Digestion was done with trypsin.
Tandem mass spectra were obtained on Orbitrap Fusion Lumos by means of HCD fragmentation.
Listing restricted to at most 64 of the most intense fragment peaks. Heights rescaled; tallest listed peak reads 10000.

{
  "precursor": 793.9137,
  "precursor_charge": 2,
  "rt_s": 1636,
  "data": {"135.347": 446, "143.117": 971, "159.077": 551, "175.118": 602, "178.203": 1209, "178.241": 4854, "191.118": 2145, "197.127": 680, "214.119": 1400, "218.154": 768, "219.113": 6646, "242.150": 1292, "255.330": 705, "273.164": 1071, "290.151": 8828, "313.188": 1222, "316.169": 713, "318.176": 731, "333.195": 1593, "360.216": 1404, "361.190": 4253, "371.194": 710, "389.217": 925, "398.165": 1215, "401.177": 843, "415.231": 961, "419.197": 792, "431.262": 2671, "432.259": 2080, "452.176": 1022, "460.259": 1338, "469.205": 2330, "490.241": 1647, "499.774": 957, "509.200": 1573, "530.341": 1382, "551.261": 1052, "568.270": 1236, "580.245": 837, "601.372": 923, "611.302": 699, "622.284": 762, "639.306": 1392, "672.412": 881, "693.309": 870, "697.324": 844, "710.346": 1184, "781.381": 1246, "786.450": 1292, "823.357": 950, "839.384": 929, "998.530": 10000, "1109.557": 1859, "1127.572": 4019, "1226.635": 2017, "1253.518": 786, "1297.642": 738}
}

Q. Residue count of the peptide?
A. Peptide length = 17 residues.

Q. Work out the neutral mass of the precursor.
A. 1585.813 Da, obtained as 2 × (m/z − 1.00728).

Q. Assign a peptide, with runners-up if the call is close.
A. {"FAAAVEPDNAAVAAAAK": "99%"}

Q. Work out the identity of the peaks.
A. 191.118 (a2) | 214.119 (internal-AAA) | 218.154 (y2) | 219.113 (b2) | 242.150 (internal-AAV) | 290.151 (b3) | 313.188 (internal-AAAV) | 333.195 (a4) | 361.190 (b4) | 371.194 (internal-AAVE) | 398.165 (internal-PDNA) | 431.262 (y5) | 432.259 (a5) | 460.259 (b5) | 469.205 (internal-PDNAA) | 499.774 (y11^2) | 601.372 (y7) | 672.412 (y8) | 786.450 (y9) | 998.530 (y11) | 1109.557 (y12-H2O) | 1127.572 (y12) | 1226.635 (y13)